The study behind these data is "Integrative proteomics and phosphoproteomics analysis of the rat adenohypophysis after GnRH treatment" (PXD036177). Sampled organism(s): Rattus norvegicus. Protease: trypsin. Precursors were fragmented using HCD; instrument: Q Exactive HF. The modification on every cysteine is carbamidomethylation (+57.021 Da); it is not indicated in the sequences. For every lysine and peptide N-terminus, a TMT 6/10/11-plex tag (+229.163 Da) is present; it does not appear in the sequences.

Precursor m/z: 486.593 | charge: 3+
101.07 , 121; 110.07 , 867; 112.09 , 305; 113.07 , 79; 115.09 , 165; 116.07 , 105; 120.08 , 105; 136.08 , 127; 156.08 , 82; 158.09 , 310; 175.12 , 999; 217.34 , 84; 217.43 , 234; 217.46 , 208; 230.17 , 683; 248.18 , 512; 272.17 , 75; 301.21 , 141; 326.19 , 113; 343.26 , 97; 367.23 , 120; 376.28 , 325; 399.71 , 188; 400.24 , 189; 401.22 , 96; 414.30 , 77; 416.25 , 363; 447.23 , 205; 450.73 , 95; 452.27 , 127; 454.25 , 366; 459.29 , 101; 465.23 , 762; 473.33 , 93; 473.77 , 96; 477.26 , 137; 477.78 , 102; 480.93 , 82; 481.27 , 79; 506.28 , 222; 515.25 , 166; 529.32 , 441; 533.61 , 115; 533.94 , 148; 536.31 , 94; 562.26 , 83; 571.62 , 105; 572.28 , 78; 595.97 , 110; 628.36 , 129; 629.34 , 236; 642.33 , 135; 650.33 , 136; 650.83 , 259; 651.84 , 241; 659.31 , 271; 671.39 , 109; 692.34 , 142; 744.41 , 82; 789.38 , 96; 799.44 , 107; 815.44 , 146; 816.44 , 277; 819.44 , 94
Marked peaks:
* 175.12 = y1+
* 447.23 = y4+
* 562.26 = y5+
* 659.31 = y6+
* 465.23 = y9++
* 343.26 = b1+
* 414.30 = b2+
* 529.32 = b3+
* 400.24 = b6++
* 506.28 = b8++
* 642.33 = b11++
* 158.09 = y1-NH3+
* 480.93 = prec-NH3+++
* 112.09 = R-NH3 immonium
* 230.17 = intact tag
Sequences that fit: {"LADGGRPDNTGR": "confident, 99%"}
Modifications: only the fixed ones; Calculated monoisotopic mass: 1456.7585 Da; Share of listed intensity explained: 37%; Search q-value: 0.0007; Source protein: Alanine--tRNA ligase, cytoplasmic (Aars1, P50475); Neutral mass: 1456.757 Da; Peptide ends: one end was not made by the enzyme